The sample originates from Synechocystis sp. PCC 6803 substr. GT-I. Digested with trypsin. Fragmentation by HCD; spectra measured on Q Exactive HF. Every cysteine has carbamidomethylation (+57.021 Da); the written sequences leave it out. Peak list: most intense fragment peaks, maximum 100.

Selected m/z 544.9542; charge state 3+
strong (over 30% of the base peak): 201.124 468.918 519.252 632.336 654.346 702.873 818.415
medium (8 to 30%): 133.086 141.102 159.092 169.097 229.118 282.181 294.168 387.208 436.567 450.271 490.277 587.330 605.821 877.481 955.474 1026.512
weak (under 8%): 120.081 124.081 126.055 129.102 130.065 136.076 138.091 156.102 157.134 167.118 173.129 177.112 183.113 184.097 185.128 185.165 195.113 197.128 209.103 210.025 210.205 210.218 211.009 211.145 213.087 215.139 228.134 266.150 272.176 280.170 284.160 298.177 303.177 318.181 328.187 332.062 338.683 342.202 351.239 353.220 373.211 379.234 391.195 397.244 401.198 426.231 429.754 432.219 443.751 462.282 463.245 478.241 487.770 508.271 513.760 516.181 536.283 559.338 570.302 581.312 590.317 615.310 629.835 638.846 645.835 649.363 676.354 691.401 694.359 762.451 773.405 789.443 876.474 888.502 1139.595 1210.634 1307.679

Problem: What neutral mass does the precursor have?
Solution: First m/z − 1.00728, then × 3: 1631.841 Da.

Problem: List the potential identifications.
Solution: DLPPAIAHWLSERQ, 99%

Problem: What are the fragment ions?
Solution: {"y2": 303.177, "y3": 432.219, "y4": 519.252, "y5": 632.336, "y6": 818.415, "y7": 955.474, "y7++": 478.241, "y8": 1026.512, "y8++": 513.760, "y9": 1139.595, "y9++": 570.302, "y10": 1210.634, "y10++": 605.821, "y11": 1307.679, "y11++": 654.346, "y11+++": 436.567, "y12++": 702.873, "y12+++": 468.918, "b2": 229.118, "y5-NH3": 615.310, "y6-NH3++": 401.198, "y11-NH3++": 645.835, "y12-NH3++": 694.359, "a2": 201.124, "a3": 298.177, "internal-PA-CO": 141.102, "internal-AI-CO": 157.134, "internal-PP-CO": 167.118, "internal-PA": 169.097, "internal-AI": 185.128, "internal-PP": 195.113, "internal-AH": 209.103, "internal-LP": 211.145, "internal-PPA": 266.150, "internal-PAI": 282.181, "internal-PAIA": 353.220, "internal-LPPA": 379.234, "internal-PPAIA": 450.271, "internal-PAIAH": 490.277, "internal-PPAIAH": 587.330, "internal-PAIAHW": 676.354, "imm. W": 159.092}